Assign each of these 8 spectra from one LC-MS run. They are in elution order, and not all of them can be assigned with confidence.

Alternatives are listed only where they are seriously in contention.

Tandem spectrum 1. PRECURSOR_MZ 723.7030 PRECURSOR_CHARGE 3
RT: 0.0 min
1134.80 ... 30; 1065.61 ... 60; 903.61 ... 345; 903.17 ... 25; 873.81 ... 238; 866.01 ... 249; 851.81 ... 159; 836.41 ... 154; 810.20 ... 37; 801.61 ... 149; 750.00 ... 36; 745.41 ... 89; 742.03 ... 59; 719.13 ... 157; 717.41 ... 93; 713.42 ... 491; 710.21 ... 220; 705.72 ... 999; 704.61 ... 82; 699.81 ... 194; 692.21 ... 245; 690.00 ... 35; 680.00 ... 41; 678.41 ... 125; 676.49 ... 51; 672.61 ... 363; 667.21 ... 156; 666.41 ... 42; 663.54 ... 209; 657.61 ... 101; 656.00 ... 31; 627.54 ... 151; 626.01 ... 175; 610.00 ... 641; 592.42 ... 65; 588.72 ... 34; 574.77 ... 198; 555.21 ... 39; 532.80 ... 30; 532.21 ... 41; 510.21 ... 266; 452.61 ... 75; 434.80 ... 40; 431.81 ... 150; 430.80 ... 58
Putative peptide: RAVKHLMADEDSVEWLNR
Chance of being right: 40%
Peak labels:
1134.80 ... 30 = ?; 1065.61 ... 60 = ?; 903.61 ... 345 = y7; 903.17 ... 25 = ?; 873.81 ... 238 = ?; 866.01 ... 249 = ?; 851.81 ... 159 = ?; 836.41 ... 154 = b7; 810.20 ... 37 = ?; 801.61 ... 149 = ?; 750.00 ... 36 = ?; 745.41 ... 89 = ?; 742.03 ... 59 = ?; 719.13 ... 157 = ?; 717.41 ... 93 = y5; 713.42 ... 491 = ?; 710.21 ... 220 = ?; 705.72 ... 999 = b6; 704.61 ... 82 = ?; 699.81 ... 194 = ?; 692.21 ... 245 = ?; 690.00 ... 35 = ?; 680.00 ... 41 = ?; 678.41 ... 125 = ?; 676.49 ... 51 = ?; 672.61 ... 363 = ?; 667.21 ... 156 = y11(2+); 666.41 ... 42 = ?; 663.54 ... 209 = ?; 657.61 ... 101 = ?; 656.00 ... 31 = ?; 627.54 ... 151 = ?; 626.01 ... 175 = ?; 610.00 ... 641 = ?; 592.42 ... 65 = b5; 588.72 ... 34 = ?; 574.77 ... 198 = y9(2+); 555.21 ... 39 = ?; 532.80 ... 30 = ?; 532.21 ... 41 = ?; 510.21 ... 266 = ?; 452.61 ... 75 = ?; 434.80 ... 40 = ?; 431.81 ... 150 = ?; 430.80 ... 58 = ?

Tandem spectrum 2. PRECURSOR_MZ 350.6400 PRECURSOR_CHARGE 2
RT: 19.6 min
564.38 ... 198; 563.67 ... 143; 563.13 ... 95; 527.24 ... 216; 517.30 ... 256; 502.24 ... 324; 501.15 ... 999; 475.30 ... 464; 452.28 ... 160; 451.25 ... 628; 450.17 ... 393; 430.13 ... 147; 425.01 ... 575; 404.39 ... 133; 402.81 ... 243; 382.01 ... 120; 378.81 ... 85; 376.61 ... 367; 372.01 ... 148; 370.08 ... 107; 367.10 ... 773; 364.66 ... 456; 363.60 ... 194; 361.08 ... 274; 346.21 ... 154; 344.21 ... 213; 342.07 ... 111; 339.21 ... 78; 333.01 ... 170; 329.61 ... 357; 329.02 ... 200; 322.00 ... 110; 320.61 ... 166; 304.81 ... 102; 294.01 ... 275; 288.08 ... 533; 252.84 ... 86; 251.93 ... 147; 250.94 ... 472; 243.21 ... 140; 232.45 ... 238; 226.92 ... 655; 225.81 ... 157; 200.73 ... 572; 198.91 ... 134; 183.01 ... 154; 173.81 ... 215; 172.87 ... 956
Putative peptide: no peptide assigned

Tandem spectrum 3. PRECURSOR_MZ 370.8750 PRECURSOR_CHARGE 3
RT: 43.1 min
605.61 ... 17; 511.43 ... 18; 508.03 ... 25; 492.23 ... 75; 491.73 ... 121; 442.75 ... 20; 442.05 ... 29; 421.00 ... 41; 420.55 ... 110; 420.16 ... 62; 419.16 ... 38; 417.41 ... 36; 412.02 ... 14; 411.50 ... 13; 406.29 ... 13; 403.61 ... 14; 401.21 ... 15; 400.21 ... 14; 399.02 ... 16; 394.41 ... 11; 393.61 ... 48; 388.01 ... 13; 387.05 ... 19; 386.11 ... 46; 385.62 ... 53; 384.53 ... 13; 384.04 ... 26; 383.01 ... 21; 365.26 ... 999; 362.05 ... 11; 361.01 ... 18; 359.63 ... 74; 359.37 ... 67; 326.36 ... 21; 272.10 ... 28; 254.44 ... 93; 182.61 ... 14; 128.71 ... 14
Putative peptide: KVLFDHVPR
Chance of being right: 50%
Peak labels:
605.61 ... 17 = ?; 511.43 ... 18 = ?; 508.03 ... 25 = ?; 492.23 ... 75 = ?; 491.73 ... 121 = y8(2+); 442.75 ... 20 = ?; 442.05 ... 29 = ?; 421.00 ... 41 = ?; 420.55 ... 110 = b7(2+); 420.16 ... 62 = ?; 419.16 ... 38 = ?; 417.41 ... 36 = ?; 412.02 ... 14 = ?; 411.50 ... 13 = ?; 406.29 ... 13 = ?; 403.61 ... 14 = ?; 401.21 ... 15 = ?; 400.21 ... 14 = ?; 399.02 ... 16 = ?; 394.41 ... 11 = ?; 393.61 ... 48 = ?; 388.01 ... 13 = ?; 387.05 ... 19 = ?; 386.11 ... 46 = ?; 385.62 ... 53 = y6(2+); 384.53 ... 13 = ?; 384.04 ... 26 = ?; 383.01 ... 21 = ?; 365.26 ... 999 = precursor-18(3+); 362.05 ... 11 = ?; 361.01 ... 18 = ?; 359.63 ... 74 = ?; 359.37 ... 67 = ?; 326.36 ... 21 = ?; 272.10 ... 28 = y2; 254.44 ... 93 = y4(2+); 182.61 ... 14 = ?; 128.71 ... 14 = ?

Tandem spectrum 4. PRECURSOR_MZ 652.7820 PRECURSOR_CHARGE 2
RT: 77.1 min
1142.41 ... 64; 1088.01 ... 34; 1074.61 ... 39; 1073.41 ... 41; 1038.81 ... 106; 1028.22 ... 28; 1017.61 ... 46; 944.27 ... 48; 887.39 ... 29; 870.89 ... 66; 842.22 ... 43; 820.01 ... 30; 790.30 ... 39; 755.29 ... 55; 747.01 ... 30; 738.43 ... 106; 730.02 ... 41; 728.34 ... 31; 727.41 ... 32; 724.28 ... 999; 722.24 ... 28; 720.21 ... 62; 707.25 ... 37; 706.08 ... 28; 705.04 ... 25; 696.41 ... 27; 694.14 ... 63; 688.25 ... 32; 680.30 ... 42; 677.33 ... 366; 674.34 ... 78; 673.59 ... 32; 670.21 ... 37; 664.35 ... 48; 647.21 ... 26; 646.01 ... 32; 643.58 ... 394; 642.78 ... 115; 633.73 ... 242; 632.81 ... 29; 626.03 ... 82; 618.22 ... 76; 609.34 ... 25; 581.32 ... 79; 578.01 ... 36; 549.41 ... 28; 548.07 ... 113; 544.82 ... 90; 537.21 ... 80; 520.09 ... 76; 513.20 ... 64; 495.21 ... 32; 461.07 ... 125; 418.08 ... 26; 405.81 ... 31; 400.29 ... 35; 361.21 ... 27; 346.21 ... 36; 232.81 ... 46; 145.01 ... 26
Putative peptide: SGSWYSFEGER
Chance of being right: 60%
Peak labels:
1142.41 ... 64 = y9-18; 1088.01 ... 34 = ?; 1074.61 ... 39 = ?; 1073.41 ... 41 = y8; 1038.81 ... 106 = ?; 1028.22 ... 28 = ?; 1017.61 ... 46 = ?; 944.27 ... 48 = b8; 887.39 ... 29 = y7; 870.89 ... 66 = ?; 842.22 ... 43 = ?; 820.01 ... 30 = ?; 790.30 ... 39 = ?; 755.29 ... 55 = ?; 747.01 ... 30 = ?; 738.43 ... 106 = ?; 730.02 ... 41 = ?; 728.34 ... 31 = ?; 727.41 ... 32 = ?; 724.28 ... 999 = y6; 722.24 ... 28 = ?; 720.21 ... 62 = ?; 707.25 ... 37 = y6-17; 706.08 ... 28 = ?; 705.04 ... 25 = ?; 696.41 ... 27 = ?; 694.14 ... 63 = ?; 688.25 ... 32 = ?; 680.30 ... 42 = ?; 677.33 ... 366 = ?; 674.34 ... 78 = ?; 673.59 ... 32 = ?; 670.21 ... 37 = ?; 664.35 ... 48 = ?; 647.21 ... 26 = ?; 646.01 ... 32 = ?; 643.58 ... 394 = precursor-18(2+); 642.78 ... 115 = ?; 633.73 ... 242 = ?; 632.81 ... 29 = ?; 626.03 ... 82 = ?; 618.22 ... 76 = ?; 609.34 ... 25 = y10(2+); 581.32 ... 79 = b5; 578.01 ... 36 = ?; 549.41 ... 28 = ?; 548.07 ... 113 = ?; 544.82 ... 90 = ?; 537.21 ... 80 = y8(2+); 520.09 ... 76 = ?; 513.20 ... 64 = ?; 495.21 ... 32 = ?; 461.07 ... 125 = ?; 418.08 ... 26 = b4; 405.81 ... 31 = ?; 400.29 ... 35 = ?; 361.21 ... 27 = y3; 346.21 ... 36 = ?; 232.81 ... 46 = ?; 145.01 ... 26 = b2

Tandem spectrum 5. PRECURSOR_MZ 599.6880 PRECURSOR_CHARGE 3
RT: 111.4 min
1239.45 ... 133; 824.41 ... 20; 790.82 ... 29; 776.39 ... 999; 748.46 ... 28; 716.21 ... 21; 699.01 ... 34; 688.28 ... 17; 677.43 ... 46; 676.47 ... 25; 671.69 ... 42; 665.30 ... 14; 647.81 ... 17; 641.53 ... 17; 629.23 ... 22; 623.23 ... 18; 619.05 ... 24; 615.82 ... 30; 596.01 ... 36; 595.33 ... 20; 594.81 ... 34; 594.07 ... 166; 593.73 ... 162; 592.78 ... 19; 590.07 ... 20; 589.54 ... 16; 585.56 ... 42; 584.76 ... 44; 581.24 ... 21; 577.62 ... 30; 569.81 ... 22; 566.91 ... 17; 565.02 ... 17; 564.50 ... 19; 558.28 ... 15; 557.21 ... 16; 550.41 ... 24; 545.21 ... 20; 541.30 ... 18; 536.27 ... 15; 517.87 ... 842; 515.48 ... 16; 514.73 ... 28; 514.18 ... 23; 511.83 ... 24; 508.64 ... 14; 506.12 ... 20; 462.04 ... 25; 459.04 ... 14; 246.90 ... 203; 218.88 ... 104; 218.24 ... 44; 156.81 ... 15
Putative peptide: VFPTLASASPLKPEIVK
Chance of being right: 95%
Peak labels:
1239.45 ... 133 = y12; 824.41 ... 20 = ?; 790.82 ... 29 = ?; 776.39 ... 999 = b15(2+) or y15(2+); 748.46 ... 28 = ?; 716.21 ... 21 = b7; 699.01 ... 34 = ?; 688.28 ... 17 = ?; 677.43 ... 46 = ?; 676.47 ... 25 = ?; 671.69 ... 42 = ?; 665.30 ... 14 = ?; 647.81 ... 17 = ?; 641.53 ... 17 = ?; 629.23 ... 22 = b6; 623.23 ... 18 = ?; 619.05 ... 24 = ?; 615.82 ... 30 = ?; 596.01 ... 36 = ?; 595.33 ... 20 = ?; 594.81 ... 34 = ?; 594.07 ... 166 = ?; 593.73 ... 162 = precursor-18(3+); 592.78 ... 19 = ?; 590.07 ... 20 = ?; 589.54 ... 16 = ?; 585.56 ... 42 = ?; 584.76 ... 44 = y11(2+); 581.24 ... 21 = ?; 577.62 ... 30 = ?; 569.81 ... 22 = ?; 566.91 ... 17 = ?; 565.02 ... 17 = ?; 564.50 ... 19 = ?; 558.28 ... 15 = ?; 557.21 ... 16 = ?; 550.41 ... 24 = ?; 545.21 ... 20 = ?; 541.30 ... 18 = ?; 536.27 ... 15 = ?; 517.87 ... 842 = y15(3+); 515.48 ... 16 = ?; 514.73 ... 28 = ?; 514.18 ... 23 = ?; 511.83 ... 24 = ?; 508.64 ... 14 = ?; 506.12 ... 20 = ?; 462.04 ... 25 = y8(2+); 459.04 ... 14 = ?; 246.90 ... 203 = b2; 218.88 ... 104 = a2; 218.24 ... 44 = ?; 156.81 ... 15 = ?

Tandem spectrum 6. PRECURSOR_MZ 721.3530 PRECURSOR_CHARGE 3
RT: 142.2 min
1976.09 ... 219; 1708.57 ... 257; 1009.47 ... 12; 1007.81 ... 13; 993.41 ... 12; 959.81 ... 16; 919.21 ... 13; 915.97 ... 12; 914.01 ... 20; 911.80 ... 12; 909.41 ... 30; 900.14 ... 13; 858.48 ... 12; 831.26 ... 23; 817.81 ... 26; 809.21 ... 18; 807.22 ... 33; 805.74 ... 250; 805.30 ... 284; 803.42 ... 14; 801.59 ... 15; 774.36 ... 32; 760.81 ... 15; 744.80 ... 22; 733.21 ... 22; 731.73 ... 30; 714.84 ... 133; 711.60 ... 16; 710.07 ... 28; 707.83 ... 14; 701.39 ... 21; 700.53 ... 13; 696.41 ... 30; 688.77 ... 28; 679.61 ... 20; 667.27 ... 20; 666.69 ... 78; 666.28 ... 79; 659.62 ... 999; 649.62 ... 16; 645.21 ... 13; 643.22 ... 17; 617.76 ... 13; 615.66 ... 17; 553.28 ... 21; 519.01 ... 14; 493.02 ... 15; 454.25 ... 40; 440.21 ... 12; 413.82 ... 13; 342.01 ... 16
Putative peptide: VSPGLVFMPFHFEEANVNK
Chance of being right: 99%
Peak labels:
1976.09 ... 219 = y17; 1708.57 ... 257 = y14; 1009.47 ... 12 = ?; 1007.81 ... 13 = ?; 993.41 ... 12 = ?; 959.81 ... 16 = ?; 919.21 ... 13 = ?; 915.97 ... 12 = ?; 914.01 ... 20 = ?; 911.80 ... 12 = ?; 909.41 ... 30 = ?; 900.14 ... 13 = ?; 858.48 ... 12 = ?; 831.26 ... 23 = b8; 817.81 ... 26 = ?; 809.21 ... 18 = ?; 807.22 ... 33 = ?; 805.74 ... 250 = ?; 805.30 ... 284 = y13(2+); 803.42 ... 14 = ?; 801.59 ... 15 = ?; 774.36 ... 32 = ?; 760.81 ... 15 = ?; 744.80 ... 22 = b13(2+); 733.21 ... 22 = ?; 731.73 ... 30 = y12(2+); 714.84 ... 133 = ?; 711.60 ... 16 = ?; 710.07 ... 28 = ?; 707.83 ... 14 = ?; 701.39 ... 21 = ?; 700.53 ... 13 = ?; 696.41 ... 30 = ?; 688.77 ... 28 = ?; 679.61 ... 20 = ?; 667.27 ... 20 = ?; 666.69 ... 78 = ?; 666.28 ... 79 = y11(2+); 659.62 ... 999 = y17(3+); 649.62 ... 16 = ?; 645.21 ... 13 = ?; 643.22 ... 17 = ?; 617.76 ... 13 = ?; 615.66 ... 17 = ?; 553.28 ... 21 = b6; 519.01 ... 14 = ?; 493.02 ... 15 = ?; 454.25 ... 40 = b5; 440.21 ... 12 = ?; 413.82 ... 13 = ?; 342.01 ... 16 = ?

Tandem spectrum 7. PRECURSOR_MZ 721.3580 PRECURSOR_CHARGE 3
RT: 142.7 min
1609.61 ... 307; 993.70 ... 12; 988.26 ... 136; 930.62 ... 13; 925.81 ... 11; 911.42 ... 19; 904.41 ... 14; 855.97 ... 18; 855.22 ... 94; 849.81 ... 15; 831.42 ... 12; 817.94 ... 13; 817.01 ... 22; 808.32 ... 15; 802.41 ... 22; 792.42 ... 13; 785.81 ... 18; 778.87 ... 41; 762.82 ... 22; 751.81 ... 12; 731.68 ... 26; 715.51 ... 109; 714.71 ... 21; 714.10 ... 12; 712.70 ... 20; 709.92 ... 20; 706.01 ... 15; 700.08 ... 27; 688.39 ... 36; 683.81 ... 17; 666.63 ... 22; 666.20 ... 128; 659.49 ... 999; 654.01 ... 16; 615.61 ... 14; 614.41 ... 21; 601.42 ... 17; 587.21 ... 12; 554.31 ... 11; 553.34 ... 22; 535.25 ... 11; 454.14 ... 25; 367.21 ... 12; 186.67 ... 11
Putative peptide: VSPGLVFMPFHFEEANVNK
Chance of being right: 90%
Peak labels:
1609.61 ... 307 = y13; 993.70 ... 12 = ?; 988.26 ... 136 = y17(2+); 930.62 ... 13 = ?; 925.81 ... 11 = ?; 911.42 ... 19 = ?; 904.41 ... 14 = ?; 855.97 ... 18 = ?; 855.22 ... 94 = y14(2+); 849.81 ... 15 = ?; 831.42 ... 12 = ?; 817.94 ... 13 = ?; 817.01 ... 22 = ?; 808.32 ... 15 = ?; 802.41 ... 22 = ?; 792.42 ... 13 = ?; 785.81 ... 18 = ?; 778.87 ... 41 = ?; 762.82 ... 22 = ?; 751.81 ... 12 = ?; 731.68 ... 26 = y12(2+); 715.51 ... 109 = precursor-18(3+); 714.71 ... 21 = ?; 714.10 ... 12 = ?; 712.70 ... 20 = ?; 709.92 ... 20 = ?; 706.01 ... 15 = ?; 700.08 ... 27 = b7; 688.39 ... 36 = y18(3+); 683.81 ... 17 = ?; 666.63 ... 22 = ?; 666.20 ... 128 = y11(2+); 659.49 ... 999 = y17(3+); 654.01 ... 16 = ?; 615.61 ... 14 = ?; 614.41 ... 21 = ?; 601.42 ... 17 = ?; 587.21 ... 12 = ?; 554.31 ... 11 = ?; 553.34 ... 22 = b6; 535.25 ... 11 = ?; 454.14 ... 25 = b5; 367.21 ... 12 = ?; 186.67 ... 11 = ?

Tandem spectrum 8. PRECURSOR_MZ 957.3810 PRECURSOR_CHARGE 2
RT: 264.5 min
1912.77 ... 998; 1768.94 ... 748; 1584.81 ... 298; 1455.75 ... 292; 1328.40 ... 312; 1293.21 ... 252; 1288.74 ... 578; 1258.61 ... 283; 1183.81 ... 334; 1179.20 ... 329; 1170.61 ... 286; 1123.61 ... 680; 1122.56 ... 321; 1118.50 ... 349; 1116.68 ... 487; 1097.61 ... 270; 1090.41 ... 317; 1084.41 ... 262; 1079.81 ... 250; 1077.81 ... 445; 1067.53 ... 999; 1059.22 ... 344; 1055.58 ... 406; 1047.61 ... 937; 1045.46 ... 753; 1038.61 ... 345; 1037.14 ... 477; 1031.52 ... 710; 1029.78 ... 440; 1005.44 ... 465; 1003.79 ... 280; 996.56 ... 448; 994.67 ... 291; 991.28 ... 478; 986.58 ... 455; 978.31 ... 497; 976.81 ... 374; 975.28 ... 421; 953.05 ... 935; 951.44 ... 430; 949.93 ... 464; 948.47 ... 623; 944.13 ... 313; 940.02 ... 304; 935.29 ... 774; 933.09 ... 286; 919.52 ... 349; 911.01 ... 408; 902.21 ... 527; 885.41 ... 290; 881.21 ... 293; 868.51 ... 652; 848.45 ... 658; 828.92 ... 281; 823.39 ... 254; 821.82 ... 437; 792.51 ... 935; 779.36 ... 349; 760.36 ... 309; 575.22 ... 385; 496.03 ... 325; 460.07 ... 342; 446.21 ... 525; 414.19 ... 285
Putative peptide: no peptide assigned

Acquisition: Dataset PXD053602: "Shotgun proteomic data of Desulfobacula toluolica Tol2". Taxonomy: Desulfobacula toluolica Tol2. Cell pellets lysed in urea/thiourea buffer, reduced, alkylated, trypsin digested in solution; 1 µg peptides separated by nanoLC (25 cm C18, 240-min gradient) and analysed on an amaZon speed ETD ion trap, positive mode, top-20 MS/MS. Proteins were proteolysed with trypsin. Instrument: Bruker Daltonics amaZon series. Fragments were measured at unit resolution, so match them within 0.5 m/z.